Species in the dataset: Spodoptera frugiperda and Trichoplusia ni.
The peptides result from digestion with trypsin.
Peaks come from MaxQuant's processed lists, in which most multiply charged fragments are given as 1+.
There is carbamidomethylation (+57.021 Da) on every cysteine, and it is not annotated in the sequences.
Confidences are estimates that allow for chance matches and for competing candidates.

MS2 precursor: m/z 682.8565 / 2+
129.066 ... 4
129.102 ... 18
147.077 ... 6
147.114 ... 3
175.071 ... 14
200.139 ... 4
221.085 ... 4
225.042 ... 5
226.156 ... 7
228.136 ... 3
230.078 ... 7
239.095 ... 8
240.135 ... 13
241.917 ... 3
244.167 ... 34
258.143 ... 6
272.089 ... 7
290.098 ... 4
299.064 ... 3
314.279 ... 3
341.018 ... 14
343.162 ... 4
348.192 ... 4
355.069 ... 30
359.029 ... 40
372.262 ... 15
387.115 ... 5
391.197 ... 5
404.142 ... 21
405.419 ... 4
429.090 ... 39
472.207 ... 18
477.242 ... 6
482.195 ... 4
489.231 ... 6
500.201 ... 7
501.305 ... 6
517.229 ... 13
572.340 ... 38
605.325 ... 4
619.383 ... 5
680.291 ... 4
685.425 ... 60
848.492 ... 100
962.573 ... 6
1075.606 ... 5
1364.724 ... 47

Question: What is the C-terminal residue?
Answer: Lysine (K)

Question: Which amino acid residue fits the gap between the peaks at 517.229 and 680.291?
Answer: Between the peaks lies a gap of 163.062, matching tyrosine (Y), for which the residue mass is 163.063.

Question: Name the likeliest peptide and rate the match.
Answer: SSDNLYLAEKPK
Est. probability: 99%
Other contenders: none in contention

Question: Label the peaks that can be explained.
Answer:
147.114: y1
244.167: y2
372.262: y3
501.305: y4
572.340: y5
685.425: y6
848.492: y7
1075.606: y9
175.071: b2
290.098: b3
404.142: b4
517.229: b5
680.291: b6
129.102: y1-H2O
226.156: y2-H2O
272.089: b3-H2O
387.115: b4-NH3
500.201: b5-NH3
147.077: a2
489.231: a5
200.139: internal NL-CO
228.136: internal NL
230.078: internal DN
343.162: internal DNL
348.192: internal YLA
391.197: internal NLY

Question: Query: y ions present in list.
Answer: y1, y2, y3, y4, y5, y6, y7 and y9.